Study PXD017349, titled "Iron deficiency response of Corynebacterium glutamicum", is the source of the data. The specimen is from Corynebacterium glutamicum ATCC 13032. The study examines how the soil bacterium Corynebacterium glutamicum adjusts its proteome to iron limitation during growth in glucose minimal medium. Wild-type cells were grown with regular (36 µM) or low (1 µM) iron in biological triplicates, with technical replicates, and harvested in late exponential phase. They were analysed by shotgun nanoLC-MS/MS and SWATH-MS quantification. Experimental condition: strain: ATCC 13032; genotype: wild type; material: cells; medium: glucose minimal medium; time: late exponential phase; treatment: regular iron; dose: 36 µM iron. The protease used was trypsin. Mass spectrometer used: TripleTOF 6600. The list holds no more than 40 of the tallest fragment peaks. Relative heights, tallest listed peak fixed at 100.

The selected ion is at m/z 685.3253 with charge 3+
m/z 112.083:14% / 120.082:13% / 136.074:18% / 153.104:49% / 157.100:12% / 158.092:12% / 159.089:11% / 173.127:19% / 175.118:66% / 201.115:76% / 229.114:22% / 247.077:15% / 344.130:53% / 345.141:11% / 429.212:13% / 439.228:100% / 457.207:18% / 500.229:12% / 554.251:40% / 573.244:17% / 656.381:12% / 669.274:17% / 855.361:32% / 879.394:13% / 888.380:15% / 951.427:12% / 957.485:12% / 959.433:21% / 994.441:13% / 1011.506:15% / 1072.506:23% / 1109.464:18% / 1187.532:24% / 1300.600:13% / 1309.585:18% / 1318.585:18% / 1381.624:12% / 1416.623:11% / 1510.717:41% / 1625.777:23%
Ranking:
1) LSPMDLASLDRWDDYTR	very likely
PTMs: none | Chemical formula: C89H136N24O30S | Precursor error: -1.7 ppm | Share of listed intensity explained: 48% | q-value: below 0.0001 | Protein match: Polyphosphate kinase PPK2B (ppk2B, Q8NM65) | Location: 224-240 | Species: Corynebacterium glutamicum
Explained peaks: [(136.07, "Y immonium"), (158.09, "y1-NH3"), (159.09, "W immonium"), (173.13, "a2"), (175.12, "y1"), (429.21, "b4"), (439.23, "y3"), (457.21, "int. PMDL"), (554.25, "y4"), (669.27, "y5"), (855.36, "y6"), (994.44, "y7-NH3"), (1109.46, "y8-NH3"), (1309.59, "y10-NH3"), (1510.72, "y12"), (1625.78, "y13")]